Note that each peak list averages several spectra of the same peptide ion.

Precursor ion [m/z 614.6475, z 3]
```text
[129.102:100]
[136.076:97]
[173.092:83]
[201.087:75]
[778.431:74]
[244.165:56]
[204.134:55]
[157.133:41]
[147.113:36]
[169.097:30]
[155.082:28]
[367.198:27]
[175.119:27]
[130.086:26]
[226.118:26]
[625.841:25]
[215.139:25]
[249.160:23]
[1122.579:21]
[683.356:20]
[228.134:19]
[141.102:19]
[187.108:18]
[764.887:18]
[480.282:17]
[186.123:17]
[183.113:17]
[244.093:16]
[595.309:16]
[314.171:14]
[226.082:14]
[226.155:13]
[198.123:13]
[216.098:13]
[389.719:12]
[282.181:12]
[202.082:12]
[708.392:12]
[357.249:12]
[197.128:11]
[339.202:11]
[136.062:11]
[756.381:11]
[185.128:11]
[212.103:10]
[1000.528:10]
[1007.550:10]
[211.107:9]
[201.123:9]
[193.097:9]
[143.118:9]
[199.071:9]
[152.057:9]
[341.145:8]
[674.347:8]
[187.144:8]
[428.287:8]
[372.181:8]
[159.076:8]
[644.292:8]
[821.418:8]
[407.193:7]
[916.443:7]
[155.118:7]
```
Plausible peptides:
* AEIYN(+0.98)KDGNKLDLYGK (very strong)
Modifications: deamidation on N5 | Monoisotopic mass: 1840.9207 Da | Intensity explained: 50% | Bonds covered: 12 of 15
Peak identities:
```text
[129.102:100] = y1-H2O
[136.076:97] = Imm-Y
[173.092:83] = a2
[201.087:75] = b2
[778.431:74] = ?
[244.165:56] = ?
[204.134:55] = y2
[157.133:41] = ?
[147.113:36] = y1
[169.097:30] = ?
[155.082:28] = ?
[367.198:27] = y3
[175.119:27] = ?
[130.086:26] = y1-NH3
[226.118:26] = ?
[625.841:25] = y11++
[215.139:25] = ?
[249.160:23] = ?
[1122.579:21] = y10
[683.356:20] = y12++
[228.134:19] = ?
[141.102:19] = ?
[187.108:18] = y2-NH3
[764.887:18] = y13++
[480.282:17] = y4
[186.123:17] = y2-H2O
[183.113:17] = ?
[244.093:16] = ?
[595.309:16] = y5
[314.171:14] = b3
[226.082:14] = ?
[226.155:13] = ?
[198.123:13] = ?
[216.098:13] = ?
[389.719:12] = ?
[282.181:12] = ?
[202.082:12] = ?
[708.392:12] = y6
[357.249:12] = ?
[197.128:11] = ?
[339.202:11] = ?
[136.062:11] = ?
[756.381:11] = ?
[185.128:11] = ?
[212.103:10] = ?
[1000.528:10] = ?
[1007.550:10] = y9
[211.107:9] = ?
[201.123:9] = ?
[193.097:9] = ?
[143.118:9] = ?
[199.071:9] = ?
[152.057:9] = ?
[341.145:8] = ?
[674.347:8] = y12-H2O++
[187.144:8] = ?
[428.287:8] = ?
[372.181:8] = ?
[159.076:8] = ?
[644.292:8] = ?
[821.418:8] = ?
[407.193:7] = YN(+0.98)K internal
[916.443:7] = ?
[155.118:7] = ?
```

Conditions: Material from Escherichia coli was analysed. Fragmented by HCD.